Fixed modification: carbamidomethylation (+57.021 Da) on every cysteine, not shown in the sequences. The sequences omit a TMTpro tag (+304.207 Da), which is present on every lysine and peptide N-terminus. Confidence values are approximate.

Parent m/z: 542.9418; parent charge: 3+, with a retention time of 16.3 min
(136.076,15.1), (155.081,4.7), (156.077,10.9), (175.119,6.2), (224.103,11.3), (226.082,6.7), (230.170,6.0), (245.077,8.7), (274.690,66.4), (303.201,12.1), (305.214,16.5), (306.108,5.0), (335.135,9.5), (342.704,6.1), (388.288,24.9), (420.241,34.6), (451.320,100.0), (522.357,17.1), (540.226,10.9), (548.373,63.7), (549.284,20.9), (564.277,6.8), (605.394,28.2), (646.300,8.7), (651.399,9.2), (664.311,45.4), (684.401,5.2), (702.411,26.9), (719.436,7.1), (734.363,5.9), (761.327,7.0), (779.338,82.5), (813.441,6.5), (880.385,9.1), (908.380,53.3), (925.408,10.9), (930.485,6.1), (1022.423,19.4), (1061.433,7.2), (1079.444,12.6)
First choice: DEDDENGPK
Confidence: firm, 99%
Modified residues: only the fixed ones
Formula: C55[13C]14H109N13[15N]4O27
Calculated mass: 1625.8030 Da
Error: +0.4 ppm
Explained intensity: 78%
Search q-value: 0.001
Protein's organism: Mus musculus
Observed mass: 1625.804 Da
Residues whose order the peaks leave open: none
Labelled peaks:
451.32,y1
779.34,b4
274.69,y2++
548.37,y2
908.38,b5
664.31,b3
420.24,b1
605.39,y3
702.41,y4-NH3
549.28,b2
1022.42,b6
305.21,whole tag
1079.44,b7
303.20,y3++
880.39,a5
245.08,int ED
646.30,b3-H2O
1061.43,b7-H2O
719.44,y4
761.33,b4-H2O
155.08,int GP

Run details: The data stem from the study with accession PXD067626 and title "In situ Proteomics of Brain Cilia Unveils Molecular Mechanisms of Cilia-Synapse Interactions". The sample was prepared from Mus musculus. Sample conditions: extract: streptavidin-enriched biotinylated proteins; fraction: fraction 1. Digestion protease: trypsin. For these spectra the fragmentation method was HCD.